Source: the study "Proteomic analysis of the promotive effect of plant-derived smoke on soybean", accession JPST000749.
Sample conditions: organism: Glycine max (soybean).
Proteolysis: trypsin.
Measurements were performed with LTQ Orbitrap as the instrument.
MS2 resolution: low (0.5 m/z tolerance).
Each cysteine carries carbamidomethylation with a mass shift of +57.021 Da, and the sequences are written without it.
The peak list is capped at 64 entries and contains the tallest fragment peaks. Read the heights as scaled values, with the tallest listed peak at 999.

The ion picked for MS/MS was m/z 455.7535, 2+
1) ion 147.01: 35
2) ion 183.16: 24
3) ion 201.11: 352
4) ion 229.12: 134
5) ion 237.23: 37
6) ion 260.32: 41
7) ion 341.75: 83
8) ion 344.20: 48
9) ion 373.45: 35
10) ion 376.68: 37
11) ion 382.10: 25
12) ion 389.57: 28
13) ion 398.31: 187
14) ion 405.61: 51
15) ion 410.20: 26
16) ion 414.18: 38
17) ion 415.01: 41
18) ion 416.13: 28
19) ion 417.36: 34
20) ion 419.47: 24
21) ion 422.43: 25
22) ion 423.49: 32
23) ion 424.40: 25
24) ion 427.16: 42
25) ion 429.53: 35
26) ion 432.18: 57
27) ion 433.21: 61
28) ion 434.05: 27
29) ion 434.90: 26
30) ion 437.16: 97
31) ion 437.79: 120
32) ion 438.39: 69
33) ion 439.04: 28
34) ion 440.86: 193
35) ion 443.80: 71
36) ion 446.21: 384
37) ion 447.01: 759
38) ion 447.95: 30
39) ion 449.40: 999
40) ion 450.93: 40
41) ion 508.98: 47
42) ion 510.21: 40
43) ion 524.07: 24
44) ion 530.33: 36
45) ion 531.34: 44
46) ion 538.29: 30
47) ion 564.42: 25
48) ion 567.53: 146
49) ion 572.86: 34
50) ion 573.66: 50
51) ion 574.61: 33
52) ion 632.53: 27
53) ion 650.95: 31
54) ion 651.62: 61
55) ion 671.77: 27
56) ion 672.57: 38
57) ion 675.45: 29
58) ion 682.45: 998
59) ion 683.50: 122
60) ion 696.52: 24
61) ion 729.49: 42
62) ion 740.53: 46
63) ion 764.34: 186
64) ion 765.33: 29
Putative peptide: DIDGHLLK [99%]
Chemical formula: C40H67N11O13
Cleavages seen: 6 of 7
Measured neutral mass: 909.492 Da
Residues whose order the peaks leave open: G4-H5
Matched peaks: 682.45: y(6); 447.01: precursor-H2O 2+; 201.11: a(2); 398.31: y(7) 2+; 764.34: b(7); 567.53: y(5); 229.12: b(2); 683.50: y(6) isotope; 341.75: y(6) 2+; 344.20: b(3); 260.32: y(2); 147.01: y(1); 373.45: y(3); 538.29: b(5); 765.33: b(7) isotope